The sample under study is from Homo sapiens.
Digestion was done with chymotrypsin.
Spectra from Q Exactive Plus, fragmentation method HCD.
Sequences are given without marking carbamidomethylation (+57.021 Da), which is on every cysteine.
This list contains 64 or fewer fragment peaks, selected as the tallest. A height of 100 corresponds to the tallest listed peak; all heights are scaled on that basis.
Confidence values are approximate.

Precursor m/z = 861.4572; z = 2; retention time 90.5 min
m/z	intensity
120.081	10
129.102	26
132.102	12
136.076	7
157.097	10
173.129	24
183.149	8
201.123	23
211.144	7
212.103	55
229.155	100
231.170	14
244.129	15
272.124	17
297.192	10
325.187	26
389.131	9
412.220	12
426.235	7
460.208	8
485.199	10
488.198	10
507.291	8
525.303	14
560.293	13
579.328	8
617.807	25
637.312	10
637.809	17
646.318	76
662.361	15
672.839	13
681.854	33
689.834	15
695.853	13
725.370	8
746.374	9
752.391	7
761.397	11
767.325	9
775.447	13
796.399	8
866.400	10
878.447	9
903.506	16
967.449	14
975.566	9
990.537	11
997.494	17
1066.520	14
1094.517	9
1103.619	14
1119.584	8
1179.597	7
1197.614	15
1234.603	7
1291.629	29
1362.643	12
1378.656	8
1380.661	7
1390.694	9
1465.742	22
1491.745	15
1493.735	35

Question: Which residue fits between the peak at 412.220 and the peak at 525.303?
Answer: Measured gap 113.083 versus residue mass 113.084: a match to leucine or isoleucine (L/I).

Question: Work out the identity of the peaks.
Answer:
132.102  y1
231.170  y2
997.494  y9
1197.614  y11
761.397  y14++
201.123  b2
412.220  b4
525.303  b5
975.566  b9
1103.619  b10
1491.745  b14
746.374  b14++
1179.597  y11-H2O
752.391  y14-H2O++
796.399  y15-NH3++
507.291  b5-H2O
173.129  a2
272.124  internal N(+0.98)GV
325.187  internal PNI
389.131  internal SEN(+0.98)G
426.235  internal PNIT
662.361  internal PNITVH

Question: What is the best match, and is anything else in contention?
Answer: ISPNITVHLQSEN(+0.98)GVL, strong

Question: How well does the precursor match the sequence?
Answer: Computed m/z 861.4571, giving +0.2 ppm error.

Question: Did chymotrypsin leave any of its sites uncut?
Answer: 1 (after L9).

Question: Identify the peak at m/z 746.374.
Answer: That peak, m/z 746.374, is b14++: the first 14 residues (ISPNITVHLQSENG), charge 2+.

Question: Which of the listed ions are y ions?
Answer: y1, y2, y9, y11 and y14.